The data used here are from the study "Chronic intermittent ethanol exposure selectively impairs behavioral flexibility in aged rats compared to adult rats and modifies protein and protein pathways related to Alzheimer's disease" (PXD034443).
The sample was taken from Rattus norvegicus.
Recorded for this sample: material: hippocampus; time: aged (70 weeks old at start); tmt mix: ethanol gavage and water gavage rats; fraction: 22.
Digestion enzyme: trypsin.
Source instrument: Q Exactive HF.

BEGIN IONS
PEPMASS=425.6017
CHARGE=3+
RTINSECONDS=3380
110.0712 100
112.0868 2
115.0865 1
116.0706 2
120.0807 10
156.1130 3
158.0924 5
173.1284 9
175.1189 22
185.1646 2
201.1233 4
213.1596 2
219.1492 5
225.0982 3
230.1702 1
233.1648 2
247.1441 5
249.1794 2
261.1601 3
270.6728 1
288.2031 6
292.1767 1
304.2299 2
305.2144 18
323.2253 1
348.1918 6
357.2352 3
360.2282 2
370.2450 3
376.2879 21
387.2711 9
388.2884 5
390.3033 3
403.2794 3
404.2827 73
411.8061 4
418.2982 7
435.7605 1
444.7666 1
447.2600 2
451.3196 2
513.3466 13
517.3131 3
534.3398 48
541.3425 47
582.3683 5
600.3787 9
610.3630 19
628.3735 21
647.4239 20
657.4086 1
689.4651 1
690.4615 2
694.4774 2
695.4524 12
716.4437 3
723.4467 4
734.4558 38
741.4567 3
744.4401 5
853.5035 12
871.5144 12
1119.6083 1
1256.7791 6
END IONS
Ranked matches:
* (tmtpro)-VHSIFVLR [confident]
Modifications: a TMTpro tag on the N-terminus
Chemical formula: C54[13C]7H100N14[15N]2O13
Precursor mass error: +0.1 ppm
Share of listed intensity explained: 88%
Bond coverage: 7 of 7
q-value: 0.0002
Species: Rattus norvegicus
Order not shown by the fragments: none
Fragment assignments:
mz,ion
110.0712,immonium H
404.2827,b1
534.3398,y4
541.3425,b2
734.4558,y6
175.1189,y1
376.2879,a1
628.3735,b3
647.4239,y5
610.3630,b3-H2O
305.2144,whole tag
513.3466,a2
853.5035,y7-H2O
871.5144,y7
120.0807,immonium F
173.1284,internal SI-CO
600.3787,a3
387.2711,y3
348.1918,internal SIF
288.2031,y2
219.1492,internal FV-CO
158.0924,y1-NH3
247.1441,internal FV
723.4467,b4-H2O
201.1233,internal SI
225.0982,internal HS
716.4437,y6-H2O
517.3131,y4-NH3
741.4567,b4
261.1601,internal IF
370.2450,y3-NH3
360.2282,internal IFV
233.1648,internal IF-CO
185.1646,internal VL-CO
112.0868,immonium R-NH3
447.2600,internal SIFV
213.1596,internal VL
444.7666,b5++
435.7605,b5-H2O++